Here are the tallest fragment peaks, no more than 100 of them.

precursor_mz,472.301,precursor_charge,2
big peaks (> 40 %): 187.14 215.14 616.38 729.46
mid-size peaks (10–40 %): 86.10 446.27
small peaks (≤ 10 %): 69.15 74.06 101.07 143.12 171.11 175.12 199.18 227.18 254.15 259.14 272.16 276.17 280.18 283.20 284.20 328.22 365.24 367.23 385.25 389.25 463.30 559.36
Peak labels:
187.14: a2
729.46: y7
616.38: y6
215.14: b2
86.10: Imm-L/I
446.27: y4
559.36: y5
74.06: a1
143.12: internal LG-CO
175.12: y1
199.18: internal LL-CO
171.11: internal LG
385.25: b4
367.23: b4-H2O
389.25: y3
272.16: internal GLT
276.17: y2
365.24: y7 2+
280.18: y5 2+
328.22: b3
259.14: y2-NH3
254.15: internal GLT-H2O
284.20: internal LLG
227.18: internal LL
463.30: prec-H2O 2+
Candidate peptides: {"TLLGLGLTR": "99%"}
Mods: none; Formula: C42H78N12O12; Matched intensity: 98%; Bond coverage: 7 of 8; Observed mass: 942.587 Da

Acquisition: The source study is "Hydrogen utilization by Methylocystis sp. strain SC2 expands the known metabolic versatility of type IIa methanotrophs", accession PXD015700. Sample species: Methylocystis hydrogenophila. Proteins were proteolysed with trypsin. The mass spectrometer was Q Exactive.